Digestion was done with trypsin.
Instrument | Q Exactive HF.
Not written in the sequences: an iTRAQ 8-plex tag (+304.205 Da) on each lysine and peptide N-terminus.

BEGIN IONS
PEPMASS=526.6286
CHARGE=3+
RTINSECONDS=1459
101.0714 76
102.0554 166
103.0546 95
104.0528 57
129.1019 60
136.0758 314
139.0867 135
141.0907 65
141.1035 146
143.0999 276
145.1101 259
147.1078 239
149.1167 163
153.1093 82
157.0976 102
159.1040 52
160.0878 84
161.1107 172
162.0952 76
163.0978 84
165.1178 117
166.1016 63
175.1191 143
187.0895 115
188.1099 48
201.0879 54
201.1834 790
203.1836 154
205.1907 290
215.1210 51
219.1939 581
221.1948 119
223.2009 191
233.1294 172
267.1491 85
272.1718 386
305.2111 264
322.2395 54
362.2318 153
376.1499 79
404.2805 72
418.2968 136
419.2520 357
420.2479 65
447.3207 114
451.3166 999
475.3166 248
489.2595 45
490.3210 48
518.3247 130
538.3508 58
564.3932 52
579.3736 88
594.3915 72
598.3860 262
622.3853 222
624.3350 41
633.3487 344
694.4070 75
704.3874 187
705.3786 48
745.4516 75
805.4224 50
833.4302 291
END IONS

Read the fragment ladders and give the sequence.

The precursor ion (m/z 526.6286, charge 3+) has a neutral mass of 1576.864 Da.

From a start of water plus a proton (19.018), the y ions read from the C-terminal end:
y1 451.3166: +432.2988 = K(+304.21)
y2 598.3860: +147.0694 = F
y3 745.4516: +147.0656 = F
Intact peptide (MH+) less the final y ion: 832.42 = a gap that this step does not resolve

Reading the b ions from the N-terminus, with a proton (1.007) as the start:
b1 419.2520: +418.2447 = N with the terminal +304.21
b2 518.3247: +99.0727 = V
b3 633.3487: +115.0240 = D
b4 704.3874: +71.0387 = A
b5 833.4302: +129.0428 = E
Difference between MH+ less water and the last b ion: 726.43 = a gap that this step does not resolve

Calculated mass 1576.871 Da; matched peptide NVDAEFFK.

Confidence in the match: near certain
Peaks accounted for: y1 451.32, y2 598.39, y3 745.45, b1 419.25, b2 518.32, b3 633.35, b4 704.39, b5 833.43, Imm-E 102.06, whole tag 305.21